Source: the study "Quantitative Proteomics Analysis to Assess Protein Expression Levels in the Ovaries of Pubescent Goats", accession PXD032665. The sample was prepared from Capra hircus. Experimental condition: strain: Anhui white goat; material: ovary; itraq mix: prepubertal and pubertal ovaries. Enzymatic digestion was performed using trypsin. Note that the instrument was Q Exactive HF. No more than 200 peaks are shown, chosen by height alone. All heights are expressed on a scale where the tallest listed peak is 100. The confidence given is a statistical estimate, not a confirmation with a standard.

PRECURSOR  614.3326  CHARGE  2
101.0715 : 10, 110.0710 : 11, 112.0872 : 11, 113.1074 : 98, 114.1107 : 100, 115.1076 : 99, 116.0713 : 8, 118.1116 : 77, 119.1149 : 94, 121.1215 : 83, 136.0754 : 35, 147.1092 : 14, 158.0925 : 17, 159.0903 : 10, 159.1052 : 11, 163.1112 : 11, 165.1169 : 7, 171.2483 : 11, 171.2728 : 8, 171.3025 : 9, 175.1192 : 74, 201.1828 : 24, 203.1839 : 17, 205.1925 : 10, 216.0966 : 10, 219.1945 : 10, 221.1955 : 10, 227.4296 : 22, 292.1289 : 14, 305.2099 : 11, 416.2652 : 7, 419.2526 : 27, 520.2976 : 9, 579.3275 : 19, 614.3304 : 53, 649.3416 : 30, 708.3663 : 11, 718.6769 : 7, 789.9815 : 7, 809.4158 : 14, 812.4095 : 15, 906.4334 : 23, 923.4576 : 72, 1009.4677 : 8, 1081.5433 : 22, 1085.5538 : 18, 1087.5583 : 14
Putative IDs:
* (itraq8)-NTEYQLR (95%)
Molecular formula: C46[13C]7H86N15[15N]O17
Calculated monoisotopic mass: 1226.6562 Da
Matched intensity: 72%
Backbone bonds with an ion: 5 of 6
Measured neutral mass: 1226.651 Da
Residues whose order the peaks leave open: Q5-L6
What each peak is: 101.0715 [imm(Q)], 112.0872 [imm(R-NH3)], 113.1074 [reporter ion], 114.1107 [reporter ion], 115.1076 [reporter ion], 118.1116 [reporter ion], 119.1149 [reporter ion], 121.1215 [reporter ion], 136.0754 [imm(Y)], 158.0925 [y1-NH3+], 175.1192 [y1+], 292.1289 [YQ internal], 305.2099 [cleaved tag], 416.2652 [y3+], 419.2526 [b1+], 520.2976 [b2+], 579.3275 [y4+], 649.3416 [b3+], 708.3663 [y5+], 809.4158 [y6+], 812.4095 [b4+], 923.4576 [b5-NH3+]